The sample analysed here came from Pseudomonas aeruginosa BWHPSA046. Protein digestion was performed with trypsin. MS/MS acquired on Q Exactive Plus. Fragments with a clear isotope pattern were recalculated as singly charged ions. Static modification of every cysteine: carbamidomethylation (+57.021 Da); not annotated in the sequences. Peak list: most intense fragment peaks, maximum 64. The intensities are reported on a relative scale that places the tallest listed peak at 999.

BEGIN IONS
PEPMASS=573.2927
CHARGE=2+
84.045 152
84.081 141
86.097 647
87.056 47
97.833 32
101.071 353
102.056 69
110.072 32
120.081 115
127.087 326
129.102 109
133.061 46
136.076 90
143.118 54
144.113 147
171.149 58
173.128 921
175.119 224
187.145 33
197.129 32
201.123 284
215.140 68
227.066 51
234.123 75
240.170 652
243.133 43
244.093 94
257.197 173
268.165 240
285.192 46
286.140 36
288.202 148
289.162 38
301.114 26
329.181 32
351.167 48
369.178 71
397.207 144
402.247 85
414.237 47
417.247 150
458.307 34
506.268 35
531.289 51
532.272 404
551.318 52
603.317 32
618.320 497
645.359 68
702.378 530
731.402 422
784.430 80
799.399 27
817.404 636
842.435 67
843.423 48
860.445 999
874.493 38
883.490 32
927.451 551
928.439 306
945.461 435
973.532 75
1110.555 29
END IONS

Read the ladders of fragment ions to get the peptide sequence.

The neutral mass calculated from the precursor m/z 573.2927 and charge 2+ is 1144.571 Da.

For the y series, read from the C-terminus and start from water plus a proton (19.018):
y1 175.119: +156.101 = R
y2 288.202: +113.083 = L/I
y3 417.247: +129.045 = E
y4 532.272: +115.025 = D
y5 645.359: +113.087 = L/I
y6 702.378: +57.019 = G
y7 817.404: +115.026 = D
y8 945.461: +128.057 = Q
Remaining mass between the last y ion and MH+: 200.12 = possibly L/I + S, or T + V (order not shown)

Reading from the N-terminal end, the b series starts at a proton (1.007):
b2 201.123: +200.116 = possibly L/I + S, or T + V (order not shown)
b3 329.181: +128.058 = Q

These steps get as far as [200.116 Da]QDGLDELR, leaving the gaps open. Each L may be isoleucine.

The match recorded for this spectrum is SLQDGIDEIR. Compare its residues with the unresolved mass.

200.116 = SL (calculated 200.116)
Its calculated mass is 1144.572 Da, and the precursor gives 1144.571.

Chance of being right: 99%
Labelled peaks:
  84.045 E-H2O immonium
  86.097 L/I immonium
  101.071 Q immonium
  102.056 E immonium
  173.128 a2
  175.119 y1
  201.123 b2
  215.140 internal EI-CO
  243.133 internal EI
  244.093 internal QD
  286.140 internal DGI
  288.202 y2
  301.114 internal QDG
  329.181 b3
  417.247 y3
  532.272 y4
  645.359 y5
  702.378 y6
  799.399 y7-H2O
  817.404 y7
  927.451 y8-H2O
  928.439 y8-NH3
  945.461 y8